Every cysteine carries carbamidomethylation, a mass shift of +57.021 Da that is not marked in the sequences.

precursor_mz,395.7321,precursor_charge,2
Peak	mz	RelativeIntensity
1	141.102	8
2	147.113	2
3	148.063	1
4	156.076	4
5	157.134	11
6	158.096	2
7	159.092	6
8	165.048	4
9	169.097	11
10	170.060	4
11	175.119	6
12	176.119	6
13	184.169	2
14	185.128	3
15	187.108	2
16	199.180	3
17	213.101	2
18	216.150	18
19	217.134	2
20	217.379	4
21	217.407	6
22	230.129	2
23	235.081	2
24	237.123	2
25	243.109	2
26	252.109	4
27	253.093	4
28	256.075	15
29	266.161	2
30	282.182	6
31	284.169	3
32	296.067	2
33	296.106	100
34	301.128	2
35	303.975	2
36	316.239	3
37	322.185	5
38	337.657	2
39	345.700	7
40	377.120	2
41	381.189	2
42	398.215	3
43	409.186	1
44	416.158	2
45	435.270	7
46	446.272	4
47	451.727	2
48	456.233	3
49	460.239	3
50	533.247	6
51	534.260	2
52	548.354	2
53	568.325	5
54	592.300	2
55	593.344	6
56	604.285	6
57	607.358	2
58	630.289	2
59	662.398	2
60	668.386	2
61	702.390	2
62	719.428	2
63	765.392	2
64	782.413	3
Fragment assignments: 175.12 y1 +R, 322.19 y2 +F, 435.27 y3 +I, 548.35 y4 +I, 662.40 y5 +N, 719.43 y6 +G, 243.11 b3 +AGN, 702.39 y6-NH3
Matches:
* AGNIIFR 0.75
* AGNLIFR 0.15
Leucine and isoleucine cannot be told apart here.

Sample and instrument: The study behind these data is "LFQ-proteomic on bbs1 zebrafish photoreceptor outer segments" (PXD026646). The sample derives from Danio rerio. Protein digestion was performed with trypsin. Fragmentation by HCD; spectra measured on Q Exactive HF.